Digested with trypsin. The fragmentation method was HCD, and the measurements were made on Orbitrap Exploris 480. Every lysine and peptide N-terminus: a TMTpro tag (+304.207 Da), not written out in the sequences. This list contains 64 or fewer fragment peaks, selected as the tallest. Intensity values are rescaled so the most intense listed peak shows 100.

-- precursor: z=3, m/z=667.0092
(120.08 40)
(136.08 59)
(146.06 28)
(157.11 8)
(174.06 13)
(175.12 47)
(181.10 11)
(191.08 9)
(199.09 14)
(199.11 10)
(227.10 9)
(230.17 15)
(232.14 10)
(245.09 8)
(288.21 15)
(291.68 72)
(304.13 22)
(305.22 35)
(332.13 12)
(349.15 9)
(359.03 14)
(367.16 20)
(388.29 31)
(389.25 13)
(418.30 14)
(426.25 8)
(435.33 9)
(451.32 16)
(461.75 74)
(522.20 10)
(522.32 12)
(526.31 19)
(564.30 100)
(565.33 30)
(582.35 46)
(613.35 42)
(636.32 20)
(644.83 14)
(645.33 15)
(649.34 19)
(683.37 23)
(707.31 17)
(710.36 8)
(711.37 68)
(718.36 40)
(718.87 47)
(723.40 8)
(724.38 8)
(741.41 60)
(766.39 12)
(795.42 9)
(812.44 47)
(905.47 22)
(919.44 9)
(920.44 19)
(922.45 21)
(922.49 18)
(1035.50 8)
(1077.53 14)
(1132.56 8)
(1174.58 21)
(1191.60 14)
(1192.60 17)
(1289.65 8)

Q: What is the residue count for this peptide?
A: It has 17 residues.

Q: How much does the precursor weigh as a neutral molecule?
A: By the relation M = (m/z − 1.00728) × 3, M is 1998.006 Da.

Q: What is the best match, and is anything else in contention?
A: SGDFPPGDGGPEPPRGR
Confidence: 99%

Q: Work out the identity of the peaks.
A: {"564.30": "b3", "461.75": "y9^2+", "291.68": "y5^2+", "711.37": "b4", "175.12": "y1", "718.87": "y14^2+ isotope", "582.35": "y5", "718.36": "y14^2+", "120.08": "imm. F", "305.22": "tag ion", "565.33": "y5-NH3", "683.37": "a4", "905.47": "b6", "1174.58": "y12-NH3", "636.32": "y13-NH3^2+", "367.16": "int. PPGD", "922.49": "y9", "1192.60": "y12 isotope", "645.33": "y13^2+ isotope", "1191.60": "y12", "1077.53": "b8", "644.83": "y13^2+", "199.11": "int. PE-CO", "232.14": "y2", "227.10": "int. PE", "157.11": "y1-H2O"}

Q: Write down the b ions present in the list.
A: b3, b4, b6 and b8.